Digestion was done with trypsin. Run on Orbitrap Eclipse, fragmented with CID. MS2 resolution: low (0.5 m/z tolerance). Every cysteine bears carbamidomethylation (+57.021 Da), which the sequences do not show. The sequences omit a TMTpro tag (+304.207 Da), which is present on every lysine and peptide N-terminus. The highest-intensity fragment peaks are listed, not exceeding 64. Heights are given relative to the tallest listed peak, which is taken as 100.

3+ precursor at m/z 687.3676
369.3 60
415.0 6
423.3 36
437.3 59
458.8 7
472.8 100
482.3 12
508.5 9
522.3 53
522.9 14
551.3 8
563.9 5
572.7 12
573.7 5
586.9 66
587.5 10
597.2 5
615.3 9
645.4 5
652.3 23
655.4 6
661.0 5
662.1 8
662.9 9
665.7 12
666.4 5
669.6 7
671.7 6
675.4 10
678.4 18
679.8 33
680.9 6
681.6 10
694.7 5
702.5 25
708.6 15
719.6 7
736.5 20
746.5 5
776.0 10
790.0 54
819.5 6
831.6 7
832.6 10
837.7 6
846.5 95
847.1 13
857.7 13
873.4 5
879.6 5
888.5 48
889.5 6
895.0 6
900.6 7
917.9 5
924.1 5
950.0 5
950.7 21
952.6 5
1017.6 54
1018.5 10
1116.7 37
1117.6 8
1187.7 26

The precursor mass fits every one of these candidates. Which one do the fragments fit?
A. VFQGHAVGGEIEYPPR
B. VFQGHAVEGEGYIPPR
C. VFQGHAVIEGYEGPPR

B; VFQGHAVEGEGYIPPR. Matched b and y ions stand at 15 for A, 23 for B and 15 for C.

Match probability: 0.99
Annotated peaks:
m/z 369.3: y(3)
m/z 437.3: b(5)^2
m/z 472.8: b(6)^2
m/z 482.3: y(4)
m/z 522.3: b(7)^2
m/z 551.3: b(2)
m/z 586.9: b(8)^2
m/z 615.3: b(9)^2
m/z 645.4: y(5)
m/z 662.9: y(12)^2
m/z 679.8: b(10)^2
m/z 681.6: precursor-18^3
m/z 702.5: y(6)
m/z 708.6: b(11)^2
m/z 719.6: b(4)-17
m/z 736.5: b(4)
m/z 746.5: y(14)-18^2
m/z 790.0: b(12)^2
m/z 831.6: y(7)
m/z 846.5: b(13)^2
m/z 888.5: y(8)
m/z 889.5: y(8) iso1
m/z 895.0: b(14)^2
m/z 1017.6: y(9)
m/z 1018.5: y(9) iso1
m/z 1116.7: y(10)
m/z 1117.6: y(10) iso1
m/z 1187.7: y(11)